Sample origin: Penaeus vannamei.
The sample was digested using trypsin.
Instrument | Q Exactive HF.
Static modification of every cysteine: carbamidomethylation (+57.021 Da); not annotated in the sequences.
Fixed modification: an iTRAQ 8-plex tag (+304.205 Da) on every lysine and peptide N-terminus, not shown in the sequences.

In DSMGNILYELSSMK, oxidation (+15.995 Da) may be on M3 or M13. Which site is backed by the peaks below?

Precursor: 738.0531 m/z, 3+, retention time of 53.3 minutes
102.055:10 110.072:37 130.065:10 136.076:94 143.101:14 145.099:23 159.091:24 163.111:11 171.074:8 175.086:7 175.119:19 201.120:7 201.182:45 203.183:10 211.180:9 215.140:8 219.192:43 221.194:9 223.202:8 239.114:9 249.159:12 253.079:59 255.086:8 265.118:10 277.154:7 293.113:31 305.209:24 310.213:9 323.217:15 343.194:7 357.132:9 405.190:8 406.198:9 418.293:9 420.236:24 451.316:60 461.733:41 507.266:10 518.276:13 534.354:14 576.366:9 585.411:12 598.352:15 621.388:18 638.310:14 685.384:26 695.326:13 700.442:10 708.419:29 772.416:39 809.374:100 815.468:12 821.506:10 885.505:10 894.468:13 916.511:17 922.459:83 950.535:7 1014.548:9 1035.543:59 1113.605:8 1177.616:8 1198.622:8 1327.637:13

Site: M13. Peptide: DSMGNILYELSSM(ox)K. A fit to b5 at 809.374, b6 at 922.459 and b7 at 1035.543 is obtained with M13 and not with M3.

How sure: near certain
Fragment assignments:
- 809.37: b5
- 136.08: Y immonium
- 922.46: b6
- 451.32: y1
- 1035.54: b7
- 772.42: y4
- 293.11: internal YE
- 708.42: y4-CH4SO
- 685.38: y3
- 420.24: b1
- 621.39: y3-CH4SO
- 598.35: y2
- 638.31: b3
- 534.35: y2-CH4SO
- 1327.64: b9
- 894.47: a6
- 695.33: b4
- 249.16: internal LY-CO
- 507.27: b2
- 821.51: y5-CH4SO
- 102.06: E immonium
- 265.12: internal YE-CO
- 885.51: y5
- 1014.55: y6
- 406.20: internal LYE
- 1113.61: y7-CH4SO
- 1177.62: y7
- 1198.62: b8
- 277.15: internal LY
- 343.19: y3++